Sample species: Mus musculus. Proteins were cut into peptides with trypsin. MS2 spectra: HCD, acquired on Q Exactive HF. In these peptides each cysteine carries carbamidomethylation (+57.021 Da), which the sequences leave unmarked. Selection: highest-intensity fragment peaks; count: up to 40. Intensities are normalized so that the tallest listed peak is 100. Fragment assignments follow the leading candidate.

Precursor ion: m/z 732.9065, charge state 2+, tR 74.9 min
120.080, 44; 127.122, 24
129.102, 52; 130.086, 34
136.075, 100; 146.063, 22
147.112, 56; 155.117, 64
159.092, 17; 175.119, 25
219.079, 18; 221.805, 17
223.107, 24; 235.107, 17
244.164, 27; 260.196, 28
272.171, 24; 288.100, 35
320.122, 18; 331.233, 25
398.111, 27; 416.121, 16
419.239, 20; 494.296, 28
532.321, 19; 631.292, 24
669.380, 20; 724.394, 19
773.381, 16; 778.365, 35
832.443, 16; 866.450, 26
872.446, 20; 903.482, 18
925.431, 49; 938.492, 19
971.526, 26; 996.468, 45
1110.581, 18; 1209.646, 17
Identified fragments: 127.122 = a1, 129.102 = y1-H2O, 130.086 = y1-NH3, 136.075 = imm(Y), 147.112 = y1, 155.117 = b1, 235.107 = internal YA, 260.196 = y2, 331.233 = y3, 494.296 = y4, 724.394 = p-NH3 2+, 773.381 = b7, 872.446 = b8, 938.492 = y8, 971.526 = b9, 1110.581 = y10, 1209.646 = y11
Assignment: (+26.02)-KTVTAMDVVYALK (confidence 0.65) / other (confidence 0.35)
Measured neutral mass: 1463.798 Da